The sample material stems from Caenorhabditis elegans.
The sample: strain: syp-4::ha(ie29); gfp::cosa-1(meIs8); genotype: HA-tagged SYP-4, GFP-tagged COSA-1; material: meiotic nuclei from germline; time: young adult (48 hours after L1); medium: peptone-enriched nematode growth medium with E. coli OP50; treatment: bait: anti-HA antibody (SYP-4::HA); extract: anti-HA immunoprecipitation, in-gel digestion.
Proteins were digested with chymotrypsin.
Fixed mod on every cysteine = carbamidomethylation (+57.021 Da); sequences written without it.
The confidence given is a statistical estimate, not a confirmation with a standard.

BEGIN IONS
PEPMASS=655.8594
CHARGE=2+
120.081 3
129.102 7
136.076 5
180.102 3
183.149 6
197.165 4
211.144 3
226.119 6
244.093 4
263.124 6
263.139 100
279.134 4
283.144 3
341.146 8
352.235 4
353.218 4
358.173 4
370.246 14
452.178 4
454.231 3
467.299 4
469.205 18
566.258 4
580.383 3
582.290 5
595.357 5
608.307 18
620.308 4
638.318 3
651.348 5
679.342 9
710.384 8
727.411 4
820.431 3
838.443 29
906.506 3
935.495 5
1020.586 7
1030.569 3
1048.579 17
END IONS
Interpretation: KQLPQDQPLPF
Estimated confidence: confident
PTMs: none | Elemental formula: C61H95N15O17 | Calculated mass: 1309.7030 Da | Error: +0.9 ppm | Intensity explained: 76% | Backbone bonds with an ion: 7 of 10 | Source protein: Mitochondrial dicarboxylate carrier (slc-25a10, G5EE96) | Protein's organism: Caenorhabditis elegans | Specificity: one end was not made by the enzyme | Stretches of unproven order: K1-L3, P10-F11
Annotated peaks: 263.139 -> y2 +PF, 370.246 -> b3 +KQL, 467.299 -> b4 +P, 595.357 -> b5 +Q, 710.384 -> b6 +D, 838.443 -> b7 +Q, 935.495 -> b8 +P, 1048.579 -> b9 +L, 352.235 -> b3-H2O, 353.218 -> b3-NH3, 820.431 -> b7-H2O, 1030.569 -> b9-H2O, 1020.586 -> a9, 183.149 -> internal LP-CO, 211.144 -> internal LP, 226.119 -> internal PQ, 244.093 -> internal QD, 341.146 -> internal PQD, 454.231 -> internal LPQD, 469.205 -> internal PQDQ, 566.258 -> internal PQDQP, 679.342 -> internal PQDQPL, 120.081 -> Imm-F